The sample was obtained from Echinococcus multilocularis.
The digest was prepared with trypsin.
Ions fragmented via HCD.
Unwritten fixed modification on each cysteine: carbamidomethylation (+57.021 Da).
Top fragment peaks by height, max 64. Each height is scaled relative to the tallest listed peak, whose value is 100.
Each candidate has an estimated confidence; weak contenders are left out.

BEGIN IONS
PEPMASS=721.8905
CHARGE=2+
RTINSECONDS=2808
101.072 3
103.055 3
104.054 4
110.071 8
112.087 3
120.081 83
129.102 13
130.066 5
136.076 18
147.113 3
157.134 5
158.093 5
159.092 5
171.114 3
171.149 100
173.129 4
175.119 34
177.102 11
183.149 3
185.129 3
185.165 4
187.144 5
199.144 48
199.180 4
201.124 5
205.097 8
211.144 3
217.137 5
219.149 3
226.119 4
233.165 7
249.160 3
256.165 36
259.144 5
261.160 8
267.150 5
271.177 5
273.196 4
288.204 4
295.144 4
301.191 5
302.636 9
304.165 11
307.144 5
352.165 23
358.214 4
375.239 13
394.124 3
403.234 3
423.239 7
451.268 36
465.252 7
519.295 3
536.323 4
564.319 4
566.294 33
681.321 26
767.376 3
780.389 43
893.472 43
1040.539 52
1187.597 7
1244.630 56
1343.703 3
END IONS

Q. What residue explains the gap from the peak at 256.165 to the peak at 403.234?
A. Taking the difference yields 147.069, in agreement with phenylalanine (F), residue mass 147.068.

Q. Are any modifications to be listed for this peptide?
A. No, none to report.

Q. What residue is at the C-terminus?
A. That is arginine (R).

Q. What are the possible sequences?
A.
#1 VVGFFLVDDYLR (prob. 0.99)

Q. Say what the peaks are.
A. {"112.087": "imm(R-NH3)", "120.081": "imm(F)", "136.076": "imm(Y)", "158.093": "y1-NH3", "171.149": "a2", "175.119": "y1", "177.102": "internal GF-CO", "199.144": "b2", "205.097": "internal GF", "233.165": "internal FL-CO", "256.165": "b3", "261.160": "internal FL", "267.150": "internal FF-CO", "271.177": "y2-NH3", "288.204": "y2", "295.144": "internal FF", "304.165": "internal VGF", "352.165": "internal GFF", "375.239": "a4", "394.124": "internal DDY", "403.234": "b4", "451.268": "y3", "465.252": "internal GFFL", "566.294": "y4", "681.321": "y5", "780.389": "y6", "893.472": "y7", "1040.539": "y8", "1244.630": "y10", "1343.703": "y11"}

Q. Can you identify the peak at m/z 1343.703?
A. Peak m/z 1343.703 -> y11: the last 11 residues (VGFFLVDDYLR), charge 1+.

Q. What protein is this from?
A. Exocyst complex component (EmuJ_000301200, A0A068XT56), residues 396 to 407.

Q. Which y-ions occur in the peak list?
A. y1, y2, y3, y4, y5, y6, y7, y8, y10 and y11.

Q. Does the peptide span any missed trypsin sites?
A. None present.